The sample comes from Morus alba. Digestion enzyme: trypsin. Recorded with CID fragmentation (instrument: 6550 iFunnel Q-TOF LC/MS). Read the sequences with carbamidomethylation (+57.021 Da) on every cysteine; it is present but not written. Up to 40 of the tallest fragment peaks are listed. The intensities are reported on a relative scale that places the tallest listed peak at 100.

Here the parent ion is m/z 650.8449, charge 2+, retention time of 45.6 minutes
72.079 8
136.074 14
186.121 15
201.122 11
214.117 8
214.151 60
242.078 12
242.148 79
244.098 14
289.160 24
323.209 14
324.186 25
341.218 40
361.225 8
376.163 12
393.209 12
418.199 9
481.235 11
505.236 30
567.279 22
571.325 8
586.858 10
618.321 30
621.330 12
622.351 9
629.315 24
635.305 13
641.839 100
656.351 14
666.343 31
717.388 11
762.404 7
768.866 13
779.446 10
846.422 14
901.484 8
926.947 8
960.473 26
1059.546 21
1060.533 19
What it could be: {"QLVNEVISENR": "confident, 99%"}
Modified residues: none
Formula: C54H93N17O20
Calculated mass: 1299.6783 Da
Error: -2.3 ppm
Matched intensity: 69%
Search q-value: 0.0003
Protein match: Far upstream element-binding protein 2 (L484_019523, W9R3G4)
Ions assigned: 72.079 is V immonium, 201.122 is internal IS, 214.117 is internal VN, 214.151 is a2, 242.148 is b2, 289.160 is y2, 323.209 is b3-H2O, 324.186 is b3-NH3, 341.218 is b3, 418.199 is y3, 505.236 is y4, 567.279 is b5-NH3, 618.321 is y5, 641.839 is prec-H2O^2, 666.343 is b6-NH3, 717.388 is y6, 846.422 is y7, 960.473 is y8, 1059.546 is y9